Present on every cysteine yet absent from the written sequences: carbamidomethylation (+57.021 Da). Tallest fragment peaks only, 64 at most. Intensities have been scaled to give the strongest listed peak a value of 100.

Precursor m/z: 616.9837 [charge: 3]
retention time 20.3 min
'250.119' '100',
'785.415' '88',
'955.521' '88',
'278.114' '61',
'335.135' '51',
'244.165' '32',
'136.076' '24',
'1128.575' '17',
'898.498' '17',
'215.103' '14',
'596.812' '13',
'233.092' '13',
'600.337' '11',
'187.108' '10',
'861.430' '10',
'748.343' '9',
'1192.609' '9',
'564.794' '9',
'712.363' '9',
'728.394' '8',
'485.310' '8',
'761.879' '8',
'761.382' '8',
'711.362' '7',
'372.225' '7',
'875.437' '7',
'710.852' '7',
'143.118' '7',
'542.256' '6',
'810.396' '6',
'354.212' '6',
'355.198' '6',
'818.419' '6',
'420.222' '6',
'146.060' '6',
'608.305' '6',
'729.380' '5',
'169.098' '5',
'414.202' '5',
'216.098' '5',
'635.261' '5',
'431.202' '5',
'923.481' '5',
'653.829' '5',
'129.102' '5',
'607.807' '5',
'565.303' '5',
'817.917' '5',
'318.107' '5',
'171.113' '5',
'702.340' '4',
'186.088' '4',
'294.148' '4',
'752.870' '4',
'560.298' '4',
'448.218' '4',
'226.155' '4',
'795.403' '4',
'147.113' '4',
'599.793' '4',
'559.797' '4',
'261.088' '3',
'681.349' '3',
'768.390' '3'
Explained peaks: 147.113 y1, 294.148 y2, 431.202 y3, 681.349 y5, 810.396 y6, 923.481 y7, 1192.609 y10, 596.812 y10++, 653.829 y11++, 710.852 y12++, 761.382 y13++, 817.917 y14++, 875.437 y15++, 215.103 b2, 129.102 y1-H2O, 702.340 y12-NH3++, 729.380 y13-CH4SO++, 752.870 y13-NH3++, 187.108 a2, 761.879 y13++ 13C, 818.419 y14++ 13C
Ranked matches:
1. VDLTNNPTAIEHIHM(+15.99)K (0.90)
Modified residues: oxidation on M15
Formula: C79H129N23O26S
Monoisotopic mass: 1847.9200 Da
Precursor error: +5.0 ppm
Bond coverage: 12 of 15
Residues whose order the peaks leave open: P7-A9, H12-I13
Probably mixed in: NYGIGQDIQPK [z=2] - 244.165 y2, 278.114 b2, 335.135 b3, 372.225 y3, 448.218 b4, 485.310 y4, 600.337 y5, 728.394 y6, 785.415 y7, 898.498 y8, 955.521 y9

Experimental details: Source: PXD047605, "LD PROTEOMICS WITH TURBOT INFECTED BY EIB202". organism=Scophthalmus maximus. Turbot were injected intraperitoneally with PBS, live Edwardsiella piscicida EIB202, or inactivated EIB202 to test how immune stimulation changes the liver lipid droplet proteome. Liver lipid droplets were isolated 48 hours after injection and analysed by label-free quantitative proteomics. Experimental condition: material: liver lipid droplets; time: 48 hours post-injection; treatment: PBS injection (control). Protease: trypsin. Spectra were recorded on Q Exactive HF using HCD fragmentation.